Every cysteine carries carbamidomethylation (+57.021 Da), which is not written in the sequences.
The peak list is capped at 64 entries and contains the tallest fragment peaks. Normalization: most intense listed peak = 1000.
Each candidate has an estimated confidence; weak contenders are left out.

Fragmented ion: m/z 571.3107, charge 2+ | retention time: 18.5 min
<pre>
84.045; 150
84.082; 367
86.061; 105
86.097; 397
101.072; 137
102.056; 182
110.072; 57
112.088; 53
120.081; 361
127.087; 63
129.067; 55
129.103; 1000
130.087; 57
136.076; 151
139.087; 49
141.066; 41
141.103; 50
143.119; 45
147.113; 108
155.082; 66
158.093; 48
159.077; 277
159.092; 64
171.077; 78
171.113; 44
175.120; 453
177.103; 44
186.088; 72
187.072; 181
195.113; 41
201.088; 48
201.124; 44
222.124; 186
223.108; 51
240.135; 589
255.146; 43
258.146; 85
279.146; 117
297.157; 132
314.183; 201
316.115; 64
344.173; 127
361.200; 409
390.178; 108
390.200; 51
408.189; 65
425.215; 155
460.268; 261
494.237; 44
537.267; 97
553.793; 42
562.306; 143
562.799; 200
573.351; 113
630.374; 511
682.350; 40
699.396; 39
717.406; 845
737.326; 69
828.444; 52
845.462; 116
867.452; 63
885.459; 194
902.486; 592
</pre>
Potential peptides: {"(pyro)-QKGQSGLVWR": "99%"}
Modifications: cyclisation to pyroglutamate on the N-terminus
Error: +2.5 ppm
Cleavages seen: 8 of 9
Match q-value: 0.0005
Protein's organism: Homo sapiens
Precursor neutral mass: 1140.607 Da
Ion assignments: 717.406: y6, 902.486: y8, 240.135: b2, 630.374: y5, 175.120: y1, 361.200: y2, 86.097: imm L/I, 84.082: imm K-NH3, 460.268: y3, 314.183: internal KGQ, 562.799: precursor-NH3++, 885.459: y8-NH3, 222.124: b2-H2O, 425.215: b4, 84.045: a1, 562.306: precursor-H2O++, 101.072: imm Q, 297.157: b3, 344.173: y2-NH3, 279.146: b3-H2O, 845.462: y7, 573.351: y4, 258.146: internal SGL, 186.088: internal GQ, 408.189: b4-NH3, 159.092: imm W, 112.088: imm R-NH3, 828.444: y7-NH3, 223.108: b2-NH3, 158.093: y1-NH3, 143.119: internal GL-CO, 171.113: internal GL, 494.237: b5-H2O, 682.350: b7, 699.396: y6-H2O

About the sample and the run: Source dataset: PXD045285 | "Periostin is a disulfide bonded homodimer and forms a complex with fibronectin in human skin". Organism(s): Homo sapiens. Experimental condition: material: skin; fraction: upper gel band. Peptides were produced with trypsin as the protease. Instrument: Orbitrap Eclipse; fragmentation: HCD.